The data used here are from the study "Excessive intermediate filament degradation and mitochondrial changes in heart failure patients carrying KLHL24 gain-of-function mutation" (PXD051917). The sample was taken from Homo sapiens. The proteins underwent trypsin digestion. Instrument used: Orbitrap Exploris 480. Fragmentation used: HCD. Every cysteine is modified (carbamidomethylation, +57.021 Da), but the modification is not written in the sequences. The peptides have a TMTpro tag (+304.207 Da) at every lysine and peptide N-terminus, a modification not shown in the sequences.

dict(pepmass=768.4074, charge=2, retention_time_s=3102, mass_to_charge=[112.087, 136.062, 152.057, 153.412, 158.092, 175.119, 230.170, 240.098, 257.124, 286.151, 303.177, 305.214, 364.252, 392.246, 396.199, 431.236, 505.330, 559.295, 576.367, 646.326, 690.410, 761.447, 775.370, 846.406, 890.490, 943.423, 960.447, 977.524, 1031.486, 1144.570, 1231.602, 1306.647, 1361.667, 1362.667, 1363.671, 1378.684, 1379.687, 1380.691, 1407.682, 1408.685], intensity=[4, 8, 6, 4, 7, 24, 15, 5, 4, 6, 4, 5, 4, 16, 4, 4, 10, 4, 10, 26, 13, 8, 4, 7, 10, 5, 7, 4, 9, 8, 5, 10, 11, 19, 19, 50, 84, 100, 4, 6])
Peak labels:
- Imm-R-NH3, 112.087
- y1-NH3, 158.092
- y1, 175.119
- int ANA, 257.124
- y2-NH3, 286.151
- y2, 303.177
- cleaved tag, 305.214
- a1, 364.252
- b1, 392.246
- y3, 431.236
- b2, 505.330
- y4, 559.295
- b3, 576.367
- y5, 646.326
- b4, 690.410
- b5, 761.447
- y6, 775.370
- y7, 846.406
- b6, 890.490
- y8-NH3, 943.423
- y8, 960.447
- b7, 977.524
- y9, 1031.486
- y10, 1144.570
Peptide call: SLANAESQQQR (prob. 99%)
Mods: only the fixed ones
Calculated mass: 1534.8024 Da
Precursor error: -1.4 ppm
Bond coverage: 10 of 10
Source protein: GPN-loop GTPase 1 (GPN1, Q9HCN4)
Residues: 279-289
Protein's organism: Homo sapiens
Precursor neutral mass: 1534.800 Da